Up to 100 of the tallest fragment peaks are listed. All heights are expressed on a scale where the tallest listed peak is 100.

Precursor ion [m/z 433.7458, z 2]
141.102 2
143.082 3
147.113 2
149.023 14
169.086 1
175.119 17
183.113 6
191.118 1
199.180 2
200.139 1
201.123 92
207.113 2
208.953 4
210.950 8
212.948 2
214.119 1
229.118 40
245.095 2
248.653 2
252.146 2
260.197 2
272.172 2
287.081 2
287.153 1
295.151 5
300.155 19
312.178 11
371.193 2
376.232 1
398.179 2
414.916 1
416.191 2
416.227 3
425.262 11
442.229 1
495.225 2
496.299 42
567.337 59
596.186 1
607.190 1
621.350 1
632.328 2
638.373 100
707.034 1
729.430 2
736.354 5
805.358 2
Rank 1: DLAAAIHR [99%]
PTMs: none
Elemental formula: C37H63N13O11
Calculated mass: 865.4770 Da
Mass error: +0.1 ppm
Backbone bonds with an ion: 7 of 7
From protein: Probable arginine--tRNA ligase, mitochondrial (Rars2, Q3U186)
Residues: 326-333
Observed mass: 865.477 Da
Order not fixed by the main ion series: none
Peaks accounted for: y_1+ (175.119); y_2+ (312.178); y_3+ (425.262); y_4+ (496.299); y_4++ (248.653); y_5+ (567.337); y_6+ (638.373); y_7++ (376.232); b_2+ (229.118); b_3+ (300.155); b_4+ (371.193); b_5+ (442.229); y_2-NH3+ (295.151); y_6-NH3+ (621.350); a_2+ (201.123); int(AA) (143.082); int(AAA) (214.119)

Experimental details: The biological source of the sample is Mus musculus. The sample: material: RNA pull-down eluate from differentiated neuronal cell lysate; extract: desthiobiotinylated RNA affinity purification. Protease for the digest: trypsin. The mass spectrometer used for acquisition was Q Exactive HF. The peak lists were processed by MaxQuant, which moves fragments of known charge to their 1+ m/z.